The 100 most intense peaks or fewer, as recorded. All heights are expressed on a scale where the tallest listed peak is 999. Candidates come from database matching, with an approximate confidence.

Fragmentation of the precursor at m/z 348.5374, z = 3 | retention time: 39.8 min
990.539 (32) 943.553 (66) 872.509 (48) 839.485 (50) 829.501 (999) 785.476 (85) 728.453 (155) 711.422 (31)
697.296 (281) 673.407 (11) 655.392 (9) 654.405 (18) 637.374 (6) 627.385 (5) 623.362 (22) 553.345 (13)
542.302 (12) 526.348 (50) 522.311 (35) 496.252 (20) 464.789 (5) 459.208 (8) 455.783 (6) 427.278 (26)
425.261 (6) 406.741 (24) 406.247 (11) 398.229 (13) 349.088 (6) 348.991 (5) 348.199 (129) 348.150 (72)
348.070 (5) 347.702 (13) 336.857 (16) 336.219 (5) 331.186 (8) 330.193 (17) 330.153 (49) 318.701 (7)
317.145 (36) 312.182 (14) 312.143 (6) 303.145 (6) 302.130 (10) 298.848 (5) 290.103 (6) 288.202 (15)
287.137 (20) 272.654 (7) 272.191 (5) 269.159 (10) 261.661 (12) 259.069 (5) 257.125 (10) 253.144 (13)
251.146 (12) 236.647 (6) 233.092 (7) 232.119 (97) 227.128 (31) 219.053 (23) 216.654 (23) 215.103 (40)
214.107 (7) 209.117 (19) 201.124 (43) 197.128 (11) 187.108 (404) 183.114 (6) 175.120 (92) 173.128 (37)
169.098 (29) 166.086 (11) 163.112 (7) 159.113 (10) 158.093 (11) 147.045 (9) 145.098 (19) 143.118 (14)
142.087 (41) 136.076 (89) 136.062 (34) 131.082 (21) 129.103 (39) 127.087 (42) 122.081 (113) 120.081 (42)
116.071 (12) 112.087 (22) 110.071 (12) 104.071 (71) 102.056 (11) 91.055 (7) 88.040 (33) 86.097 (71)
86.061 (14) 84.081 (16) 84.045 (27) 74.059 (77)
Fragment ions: 175.120 [y1]; 288.202 [y2]; 272.191 [y4++]; 336.219 [y5++]; 728.453 [y6]; 829.501 [y7]; 464.789 [y8++]; 215.103 [b2]; 158.093 [y1-NH3]; 427.278 [y3-NH3]; 526.348 [y4-NH3]; 654.405 [y5-NH3]; 711.422 [y6-NH3]; 406.247 [y7-H2O++]; 406.741 [y7-NH3++]; 455.783 [y8-H2O++]; 88.040 [a1]; 187.108 [a2]; 173.128 [VT-CO internal]; 183.114 [VT-H2O internal]; 201.124 [VT internal]; 287.137 [TGQ internal]; 74.059 [Imm-T]; 84.045 [Imm-Q-NH3]; 86.097 [Imm-L/I]; 112.087 [Imm-R-NH3]
Interpretation: DVTGQVRLR (confidence 95%)
Elemental formula: C43H78N16O14
Precursor error: +1.9 ppm
Explained intensity: 52%
Bond coverage: 7 of 8
Order not shown by the fragments: V6-R7

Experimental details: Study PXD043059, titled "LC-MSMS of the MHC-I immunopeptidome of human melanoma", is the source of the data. The specimen is from Homo sapiens. Experimental condition: extract: MHC class I immunoprecipitated peptides. No enzymatic digestion preceded the measurement of these peptides. Note that the instrument was orbitrap.